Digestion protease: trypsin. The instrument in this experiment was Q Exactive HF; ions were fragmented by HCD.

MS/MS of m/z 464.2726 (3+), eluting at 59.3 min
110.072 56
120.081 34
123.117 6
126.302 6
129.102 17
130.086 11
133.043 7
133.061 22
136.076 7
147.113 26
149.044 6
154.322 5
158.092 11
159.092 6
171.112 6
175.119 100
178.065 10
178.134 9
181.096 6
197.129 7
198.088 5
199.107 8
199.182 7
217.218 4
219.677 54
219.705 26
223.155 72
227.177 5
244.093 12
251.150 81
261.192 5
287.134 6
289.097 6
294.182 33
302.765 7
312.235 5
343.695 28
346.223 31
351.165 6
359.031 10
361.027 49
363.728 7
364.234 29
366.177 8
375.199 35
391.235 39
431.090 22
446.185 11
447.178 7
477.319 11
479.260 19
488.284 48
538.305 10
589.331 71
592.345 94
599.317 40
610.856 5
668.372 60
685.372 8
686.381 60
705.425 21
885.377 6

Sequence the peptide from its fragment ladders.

From precursor m/z 464.2726 and charge 3+, the neutral mass comes to 1389.796 Da.

y ladder as read from the C-terminus, with water plus a proton (19.018) as the base:
y1 175.119: +156.101 = R
y3 375.199: +200.080 = a gap (could be A + E, in either order)
y4 488.284: +113.085 = L/I
y5 589.331: +101.047 = T
y6 686.381: +97.050 = P
Interval from the last y ion to the full peptide (MH+): 704.42 = an unread stretch

b series, reading in from the N-terminus, initial value a proton (1.007):
b2 251.150: +250.143 = a gap (could be H + L/I, in either order)
b3 364.234: +113.084 = L/I
b4 477.319: +113.085 = L/I
b5 592.345: +115.026 = D
b6 705.425: +113.080 = L/I

Together the steps give [250.143]LLDLPTL[200.080]R, with each open stretch written as its mass. L is written for L/I.

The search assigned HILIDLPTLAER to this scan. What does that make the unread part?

250.143: HI, 250.143 by calculation
200.080: AE, 200.080 by calculation
Calculated mass 1389.798 Da; observed 1389.796 Da.

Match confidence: near certain
Assigned peaks: y1 (175.119), y3 (375.199), y4 (488.284), y5 (589.331), y6 (686.381), y6^2+ (343.695), b2 (251.150), b3 (364.234), b4 (477.319), b5 (592.345), b6 (705.425), y1-NH3 (158.092), y2-NH3 (287.134), y6-H2O (668.372), y7-H2O^2+ (391.235), b3-H2O (346.223), a2 (223.155), PT-CO internal (171.112), PT-H2O internal (181.096), PT internal (199.107), IL-CO internal (199.182), IL internal (227.177), imm. H (110.072)